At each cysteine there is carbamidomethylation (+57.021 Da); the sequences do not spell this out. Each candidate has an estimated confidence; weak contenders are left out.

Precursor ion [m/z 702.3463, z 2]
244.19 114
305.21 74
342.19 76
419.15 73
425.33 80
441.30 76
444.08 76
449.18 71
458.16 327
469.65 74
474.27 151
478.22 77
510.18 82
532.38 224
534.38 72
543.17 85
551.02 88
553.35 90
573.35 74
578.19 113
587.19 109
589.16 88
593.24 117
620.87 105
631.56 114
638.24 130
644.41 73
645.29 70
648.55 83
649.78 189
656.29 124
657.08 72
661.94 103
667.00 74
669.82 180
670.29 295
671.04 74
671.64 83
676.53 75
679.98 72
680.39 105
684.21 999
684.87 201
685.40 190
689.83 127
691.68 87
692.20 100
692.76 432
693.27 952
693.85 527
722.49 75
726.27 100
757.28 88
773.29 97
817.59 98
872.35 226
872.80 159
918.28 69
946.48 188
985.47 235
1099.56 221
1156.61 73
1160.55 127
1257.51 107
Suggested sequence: REGDEWVLNGTK (very high, 99%)
Calculated mass: 1402.6841 Da; Precursor mass error: -4.3 ppm; Explained intensity: 32%; Bonds covered: 8 of 11; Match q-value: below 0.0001; Species: Prymnesium parvum; Precursor neutral mass: 1402.678 Da
Fragment annotation:
693.27,precursor-H2O++
458.16,b4
985.47,b8
872.35,b7
532.38,y5
1099.56,b9
946.48,y8
631.56,y6
587.19,b5
1257.51,b11
817.59,y7
773.29,b6
441.30,b4-NH3
305.21,y3
419.15,y4
1156.61,b10

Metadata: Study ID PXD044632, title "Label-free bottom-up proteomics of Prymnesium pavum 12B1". Sample source (organism): Prymnesium parvum. Bottom-up label-free proteomics of the haptophyte alga Prymnesium parvum strain 12B1, aimed at finding tryptic peptides that confirm expression of the putative giant PKZILLA polyketide synthase proteins. One cell pellet was digested and injected three times as technical replicates. Conditions of this sample: strain: 12B1; material: lyophilized cell pellet; extract: tryptic peptides (urea/SDS lysate). The protease used was trypsin. Spectra were recorded on Orbitrap Fusion using CID fragmentation. MS2 resolution: low (0.5 m/z tolerance).